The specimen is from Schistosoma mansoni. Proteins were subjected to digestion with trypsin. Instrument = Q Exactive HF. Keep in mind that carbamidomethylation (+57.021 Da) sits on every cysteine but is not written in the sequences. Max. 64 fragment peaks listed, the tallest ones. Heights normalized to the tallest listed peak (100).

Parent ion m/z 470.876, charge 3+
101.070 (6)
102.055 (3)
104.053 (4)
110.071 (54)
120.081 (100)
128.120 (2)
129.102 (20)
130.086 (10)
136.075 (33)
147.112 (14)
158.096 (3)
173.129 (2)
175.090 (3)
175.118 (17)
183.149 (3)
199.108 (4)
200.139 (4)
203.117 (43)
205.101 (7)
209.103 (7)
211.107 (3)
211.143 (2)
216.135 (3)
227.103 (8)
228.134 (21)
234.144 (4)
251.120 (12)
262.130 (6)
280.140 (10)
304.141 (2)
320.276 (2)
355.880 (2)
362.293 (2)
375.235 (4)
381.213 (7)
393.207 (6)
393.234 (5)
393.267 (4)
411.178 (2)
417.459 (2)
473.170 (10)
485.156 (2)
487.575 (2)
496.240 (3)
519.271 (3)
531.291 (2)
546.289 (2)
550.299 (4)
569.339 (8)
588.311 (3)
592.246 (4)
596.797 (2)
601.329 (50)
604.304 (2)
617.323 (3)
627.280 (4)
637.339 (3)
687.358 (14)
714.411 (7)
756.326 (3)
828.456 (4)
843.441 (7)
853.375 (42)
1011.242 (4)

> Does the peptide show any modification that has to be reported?
No, nothing to report.

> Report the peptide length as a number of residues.
Length: 12 residues.

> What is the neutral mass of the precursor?
Evaluating 3 × (m/z − 1.00728) gives 1409.606 Da.

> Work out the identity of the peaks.
imm F (120.08); imm H (110.07); y7 (853.38); y1-H2O (129.10); y1 (147.11); a2 (251.12); int(AAH) (280.14); int(PEMD) (473.17); y1-NH3 (130.09); int(PE) (227.10); y3 (381.21); int(AH) (209.10); y2 (234.14); imm M (104.05); int(PE-CO) (199.11); y5 (627.28); y6 (756.33); y2-H2O (216.14); imm E (102.06); y4 (496.24); int(MAAH) (411.18)

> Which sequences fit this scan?
FMAAHPEMDFSK (confidence 0.99)

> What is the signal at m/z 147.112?
mz=147.112; ion=y1; description=the last residue (K), charge 1+

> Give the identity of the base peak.
m/z 120.081 is labelled imm F, which refers to the immonium ion of phenylalanine.